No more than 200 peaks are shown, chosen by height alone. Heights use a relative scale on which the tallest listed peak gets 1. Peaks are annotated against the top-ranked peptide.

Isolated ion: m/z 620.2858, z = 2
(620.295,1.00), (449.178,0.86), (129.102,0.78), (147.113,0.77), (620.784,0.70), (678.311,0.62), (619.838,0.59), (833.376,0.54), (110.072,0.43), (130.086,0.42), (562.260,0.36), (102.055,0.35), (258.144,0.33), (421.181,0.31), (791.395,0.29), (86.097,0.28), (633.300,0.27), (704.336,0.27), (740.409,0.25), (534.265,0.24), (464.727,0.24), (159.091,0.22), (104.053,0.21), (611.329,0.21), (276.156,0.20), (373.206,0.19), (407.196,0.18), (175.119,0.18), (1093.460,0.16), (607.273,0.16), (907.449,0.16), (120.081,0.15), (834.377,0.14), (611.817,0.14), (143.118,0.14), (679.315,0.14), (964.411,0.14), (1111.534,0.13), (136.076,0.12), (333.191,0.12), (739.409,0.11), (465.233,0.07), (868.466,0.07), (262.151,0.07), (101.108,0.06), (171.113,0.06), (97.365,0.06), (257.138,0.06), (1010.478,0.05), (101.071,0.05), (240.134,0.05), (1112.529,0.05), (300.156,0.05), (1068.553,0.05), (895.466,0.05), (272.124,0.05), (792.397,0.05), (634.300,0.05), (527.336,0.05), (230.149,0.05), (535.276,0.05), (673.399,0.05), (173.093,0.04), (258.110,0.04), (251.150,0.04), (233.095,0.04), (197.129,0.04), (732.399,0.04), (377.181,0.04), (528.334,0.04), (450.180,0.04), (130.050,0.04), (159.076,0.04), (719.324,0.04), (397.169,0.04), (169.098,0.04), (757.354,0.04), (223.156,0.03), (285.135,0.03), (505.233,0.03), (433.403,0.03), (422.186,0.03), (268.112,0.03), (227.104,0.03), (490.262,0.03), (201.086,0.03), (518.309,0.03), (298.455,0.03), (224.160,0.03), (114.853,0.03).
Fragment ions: 147.113: y1 +K; 276.156: y2 +E; 407.196: y3 +M; 607.273: y5 +AE; 678.311: y6 +A; 791.395: y7 +I; 464.727: y8^2 +H; 449.178: b4; 562.260: b5 +I; 633.300: b6 +A; 704.336: b7 +A; 833.376: b8 +E; 964.411: b9 +M; 1093.460: b10 +E; 129.102: y1-H2O; 130.086: y1-NH3; 258.144: y2-H2O; 421.181: a4; 534.265: a5; 173.093: int(AE-CO); 201.086: int(AE); 223.156: int(HI-CO); 251.150: int(HI); 272.124: int(AAE); 86.097: L/I immonium; 101.071: Q immonium; 101.108: K immonium; 102.055: E immonium; 104.053: M immonium; 110.072: H immonium; 422.186: a4 13C; 450.180: b4 13C; 465.233: y8^2 13C; 634.300: b6 13C; 679.315: y6 13C; 792.397: y7 13C; 834.377: b8 13C
Interpretation: [-17.0265]-QAEHIAAEMEK [confident, 99%]
Modifications: cyclisation to pyroglutamate on the N-terminus
Mass error: -2.5 ppm
Intensity explained: 61%
Protein: Glucose-methanol-choline oxidoreductase (Pden_4710, A1BB77)
Organism: Paracoccus denitrificans
Measured neutral mass: 1238.557 Da

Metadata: The sample analysed here came from Paracoccus denitrificans SD1. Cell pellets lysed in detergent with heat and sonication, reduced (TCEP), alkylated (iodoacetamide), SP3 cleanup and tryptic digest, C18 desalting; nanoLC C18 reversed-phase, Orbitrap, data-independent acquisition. For digestion, trypsin was used. Instrument and fragmentation method: Orbitrap Exploris 480, HCD.